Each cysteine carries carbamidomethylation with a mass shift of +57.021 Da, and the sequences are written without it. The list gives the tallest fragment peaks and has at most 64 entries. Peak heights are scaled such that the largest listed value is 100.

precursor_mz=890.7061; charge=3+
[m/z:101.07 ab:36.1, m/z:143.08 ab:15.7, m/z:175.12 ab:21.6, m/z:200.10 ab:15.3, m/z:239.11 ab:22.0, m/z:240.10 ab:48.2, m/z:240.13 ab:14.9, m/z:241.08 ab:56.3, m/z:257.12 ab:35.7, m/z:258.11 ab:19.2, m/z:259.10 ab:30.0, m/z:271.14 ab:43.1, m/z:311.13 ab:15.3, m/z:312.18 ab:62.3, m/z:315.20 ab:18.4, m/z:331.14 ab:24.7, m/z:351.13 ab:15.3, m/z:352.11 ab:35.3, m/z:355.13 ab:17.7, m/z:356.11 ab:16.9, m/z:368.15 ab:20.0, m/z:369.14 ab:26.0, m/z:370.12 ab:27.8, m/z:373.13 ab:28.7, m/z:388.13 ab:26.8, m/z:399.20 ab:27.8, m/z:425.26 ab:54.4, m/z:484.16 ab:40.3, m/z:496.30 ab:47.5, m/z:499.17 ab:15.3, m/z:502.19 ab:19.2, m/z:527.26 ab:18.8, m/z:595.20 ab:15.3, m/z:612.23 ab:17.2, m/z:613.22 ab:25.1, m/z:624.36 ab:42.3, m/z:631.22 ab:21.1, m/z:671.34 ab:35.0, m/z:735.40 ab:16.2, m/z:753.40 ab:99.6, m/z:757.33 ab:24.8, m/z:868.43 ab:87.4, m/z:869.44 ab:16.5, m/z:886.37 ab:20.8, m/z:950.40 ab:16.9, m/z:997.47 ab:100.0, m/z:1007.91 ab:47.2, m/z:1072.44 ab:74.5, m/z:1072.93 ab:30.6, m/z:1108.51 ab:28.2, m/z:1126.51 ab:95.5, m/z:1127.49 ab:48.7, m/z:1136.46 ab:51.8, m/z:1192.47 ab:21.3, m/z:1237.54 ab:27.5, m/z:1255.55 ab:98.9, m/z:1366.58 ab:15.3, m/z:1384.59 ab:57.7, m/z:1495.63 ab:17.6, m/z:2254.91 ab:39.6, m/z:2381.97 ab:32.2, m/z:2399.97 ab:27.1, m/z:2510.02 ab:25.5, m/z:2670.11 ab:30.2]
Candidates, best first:
- AAQQQEDQEEEEEEEDEQALHR	99%
Calculated mass: 2669.0961 Da
Precursor mass error: +0.1 ppm
Intensity explained: 72%
Backbone bonds with an ion: 19 of 21
Species: Sus scrofa
Observed mass: 2669.096 Da
Ions assigned: 997.47 y8, 753.40 y6, 1255.55 y10, 1126.51 y9, 868.43 y7, 1072.44 y17 2+, 312.18 y2, 1384.59 y11, 425.26 y3, 1136.46 y18 2+, 240.10 internal QE-H2O, 496.30 y4, 1007.91 y16 2+, 271.14 b3, 624.36 y5, 2254.91 y18-NH3, 101.07 imm(Q), 257.12 internal QQ, 2381.97 y19-H2O, 2670.11 prec, 373.13 internal QED, 1108.51 y9-H2O, 399.20 b4, 1237.54 y10-H2O, 2399.97 y19, 388.13 internal EEE, 2510.02 y20-H2O, 757.33 y12 2+, 175.12 y1, 886.37 y14 2+, 258.11 internal QE, 527.26 b5, 355.13 internal QED-H2O, 1495.63 y12-H2O, 950.40 y15 2+, 735.40 y6-H2O, 143.08 b2, 1366.58 y11-H2O, 200.10 internal AQ

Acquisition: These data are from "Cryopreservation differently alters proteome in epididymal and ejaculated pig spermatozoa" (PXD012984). Species of origin: Sus scrofa domesticus. The sample: material: spermatozoa. Proteolysis was carried out with trypsin. Instrument | TripleTOF 5600.